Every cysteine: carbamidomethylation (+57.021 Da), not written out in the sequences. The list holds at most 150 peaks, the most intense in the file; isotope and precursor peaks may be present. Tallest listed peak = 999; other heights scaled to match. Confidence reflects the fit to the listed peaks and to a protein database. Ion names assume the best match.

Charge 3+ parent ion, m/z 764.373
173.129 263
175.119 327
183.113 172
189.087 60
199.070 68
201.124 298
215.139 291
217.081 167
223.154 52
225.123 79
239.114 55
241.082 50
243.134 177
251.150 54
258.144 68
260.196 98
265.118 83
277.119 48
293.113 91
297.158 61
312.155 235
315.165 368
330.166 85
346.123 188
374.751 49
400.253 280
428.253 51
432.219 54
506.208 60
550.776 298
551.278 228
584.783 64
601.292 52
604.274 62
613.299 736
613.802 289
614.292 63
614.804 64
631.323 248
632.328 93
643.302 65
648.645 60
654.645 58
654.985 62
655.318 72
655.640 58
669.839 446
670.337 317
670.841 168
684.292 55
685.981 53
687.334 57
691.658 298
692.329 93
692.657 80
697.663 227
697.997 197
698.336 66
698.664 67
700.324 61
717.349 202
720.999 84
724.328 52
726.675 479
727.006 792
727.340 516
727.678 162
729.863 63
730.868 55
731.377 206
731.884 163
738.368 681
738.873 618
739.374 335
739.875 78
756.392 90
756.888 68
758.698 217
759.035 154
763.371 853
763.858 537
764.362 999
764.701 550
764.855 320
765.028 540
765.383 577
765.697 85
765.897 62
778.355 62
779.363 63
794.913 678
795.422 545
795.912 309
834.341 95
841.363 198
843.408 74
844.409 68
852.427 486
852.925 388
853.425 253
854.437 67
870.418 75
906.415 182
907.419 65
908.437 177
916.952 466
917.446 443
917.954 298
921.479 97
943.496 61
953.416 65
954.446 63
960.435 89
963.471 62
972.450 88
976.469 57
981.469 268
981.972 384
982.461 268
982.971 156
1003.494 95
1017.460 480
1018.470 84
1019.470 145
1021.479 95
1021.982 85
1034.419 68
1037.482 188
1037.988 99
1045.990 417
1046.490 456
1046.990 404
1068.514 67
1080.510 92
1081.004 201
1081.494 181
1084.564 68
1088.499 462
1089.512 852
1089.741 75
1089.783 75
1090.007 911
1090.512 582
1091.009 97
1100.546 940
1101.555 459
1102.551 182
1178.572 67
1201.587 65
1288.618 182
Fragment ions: y1 +R at 175.119 | y10^2 at 584.783 | y11^2 +G at 613.299 | y12^2 +L at 669.839 | y13^2 +H at 738.368 | y14^2 +L at 794.913 | y15^2 +D at 852.427 | y16^2 +E at 916.952 | y17^2 +E at 981.469 | y17^3 at 654.645 | y18^2 +E at 1045.990 | y18^3 at 697.663 | y19^2 +S at 1089.512 | y19^3 at 726.675 | b2 +IS at 201.124 | b3 +E at 330.166 | b8 at 953.416 | y8-17 at 963.471 | y13-17^2 at 729.863 | y16-17^2 at 908.437 | y18-17^2 at 1037.482 | y19-18^2 at 1080.510 | y19-17^2 at 1081.004 | b2-18 at 183.113 | b3-18 at 312.155 | a2 at 173.129 | prec-17^3 at 758.698 | TS internal at 189.087 | SE-18 internal at 199.070 | SE internal at 217.081 | LH-28 internal at 223.154 | LH internal at 251.150 | SEE internal at 346.123 | y11^2 M+1 at 613.802 | y17^3 M+1 at 654.985 | y17^3 M+2 at 655.318 | y12^2 M+1 at 670.337 | y12^2 M+2 at 670.841 | y18^3 M+1 at 697.997 | y18^3 M+2 at 698.336 | y18^3 M+3 at 698.664 | y19^3 M+1 at 727.006 | y19^3 M+2 at 727.340 | y19^3 M+3 at 727.678 | y13^2 M+1 at 738.873 | y13^2 M+2 at 739.374 | y13^2 M+3 at 739.875 | prec-17^3 M+1 at 759.035 | y14^2 M+1 at 795.422 | y15^2 M+1 at 852.925 | y15^2 M+2 at 853.425 | y16^2 M+1 at 917.446 | y16^2 M+2 at 917.954 | y17^2 M+1 at 981.972 | y18-17^2 M+1 at 1037.988 | y18^2 M+1 at 1046.490 | y18^2 M+2 at 1046.990 | y19^2 M+1 at 1090.007 | y19^2 M+2 at 1090.512 | y19^2 M+3 at 1091.009
ID: ISEEEDLHLGTSFSAETNRR
Confidence in the match: very high
Modified residues: none | Explained intensity: 53% | Bond coverage: 11 of 19 | Precursor neutral mass: 2290.097 Da

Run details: Sample from Homo sapiens. The sample: strain: LoVo. Proteolysis: trypsin. Method used for fragmentation: HCD.